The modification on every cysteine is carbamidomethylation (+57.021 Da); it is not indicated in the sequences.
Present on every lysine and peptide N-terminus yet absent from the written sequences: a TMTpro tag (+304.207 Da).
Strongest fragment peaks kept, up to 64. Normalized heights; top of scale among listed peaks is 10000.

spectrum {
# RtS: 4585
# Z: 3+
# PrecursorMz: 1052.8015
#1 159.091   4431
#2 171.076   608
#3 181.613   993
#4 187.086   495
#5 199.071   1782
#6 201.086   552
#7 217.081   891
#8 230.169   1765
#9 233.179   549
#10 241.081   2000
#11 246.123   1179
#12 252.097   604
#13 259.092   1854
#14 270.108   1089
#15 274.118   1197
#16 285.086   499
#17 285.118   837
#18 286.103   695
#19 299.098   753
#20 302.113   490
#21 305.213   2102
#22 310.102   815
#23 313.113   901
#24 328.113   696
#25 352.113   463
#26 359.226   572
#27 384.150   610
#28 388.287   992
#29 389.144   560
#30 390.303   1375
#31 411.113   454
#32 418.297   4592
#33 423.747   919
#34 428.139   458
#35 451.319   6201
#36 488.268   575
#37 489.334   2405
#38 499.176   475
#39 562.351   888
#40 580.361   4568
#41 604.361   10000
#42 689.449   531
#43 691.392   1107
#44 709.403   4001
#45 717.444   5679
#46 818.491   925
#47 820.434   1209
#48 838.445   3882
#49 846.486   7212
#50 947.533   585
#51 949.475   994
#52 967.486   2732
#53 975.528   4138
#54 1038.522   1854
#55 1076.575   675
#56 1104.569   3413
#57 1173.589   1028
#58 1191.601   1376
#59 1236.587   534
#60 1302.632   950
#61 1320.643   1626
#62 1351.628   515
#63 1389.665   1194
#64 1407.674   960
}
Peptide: LADLEEESESWDNS(ph)EAEEEEK - good, 95%
PTMs: phosphorylation on S14
Calculated monoisotopic mass: 3155.3841 Da
Bonds covered: 16 of 20
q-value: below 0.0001
Protein: Folliculin (FLCN, Q8NFG4)
Species: Homo sapiens
What each peak is:
159.091,immonium W
199.071,internal-ES-H2O
201.086,internal-EA
217.081,internal-ES
241.081,internal-EE-H2O
246.123,internal-SW-CO
259.092,internal-EE
274.118,internal-SW
302.113,internal-WD
305.213,tag ion
389.144,internal-SWD
390.303,a1
418.297,b1
451.319,y1
489.334,b2
562.351,y2-H2O
580.361,y2
604.361,b3
689.449,a4
691.392,y3-H2O
709.403,y3
717.444,b4
818.491,a5
820.434,y4-H2O
838.445,y4
846.486,b5
947.533,a6
949.475,y5-H2O
967.486,y5
975.528,b6
1038.522,y6
1076.575,a7
1104.569,b7
1173.589,b8-H2O
1191.601,b8
1236.587,y8-H3PO4
1302.632,b9-H2O
1320.643,b9
1389.665,b10-H2O
1407.674,b10

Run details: Sample species: Homo sapiens. Sample details: strain: RPE1; material: cells; tmt mix: wild type and Cdh1 mutant, barasertib and untreated. enzyme=trypsin. Setup: Orbitrap Eclipse, HCD.